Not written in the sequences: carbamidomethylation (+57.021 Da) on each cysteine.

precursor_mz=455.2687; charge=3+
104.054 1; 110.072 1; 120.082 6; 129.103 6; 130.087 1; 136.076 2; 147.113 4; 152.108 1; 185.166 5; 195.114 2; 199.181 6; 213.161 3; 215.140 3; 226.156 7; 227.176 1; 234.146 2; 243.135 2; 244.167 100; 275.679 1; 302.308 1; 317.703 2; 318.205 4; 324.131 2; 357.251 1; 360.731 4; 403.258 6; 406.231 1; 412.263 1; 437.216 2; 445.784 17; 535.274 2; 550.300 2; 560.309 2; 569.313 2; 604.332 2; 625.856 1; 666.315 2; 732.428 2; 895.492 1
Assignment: LIELYKEAGISK (confidence 0.90)
Mods: none
Formula: C63H106N14O19
Monoisotopic mass: 1362.7759 Da
Mass error: +6.2 ppm
Bonds covered: 7 of 11
Measured neutral mass: 1362.784 Da
Interpreted peaks: y1-H2O (129.103) | a2 (199.181) | y1 (147.113) | y2 (234.146) | imm(Y) (136.076) | y10^2 (569.313) | y10-H2O^2 (560.309) | y6 (604.332) | y7 (732.428) | y1-NH3 (130.087) | y8 (895.492) | b2 (227.176) | y11^2 (625.856)

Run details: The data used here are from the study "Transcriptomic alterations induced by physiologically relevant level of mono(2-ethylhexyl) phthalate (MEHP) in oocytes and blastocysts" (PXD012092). This one is from Bos taurus. Experimental condition: material: in vitro matured oocytes (pool of 200). Digestion was done with trypsin. Measurements were performed with Q Exactive as the instrument.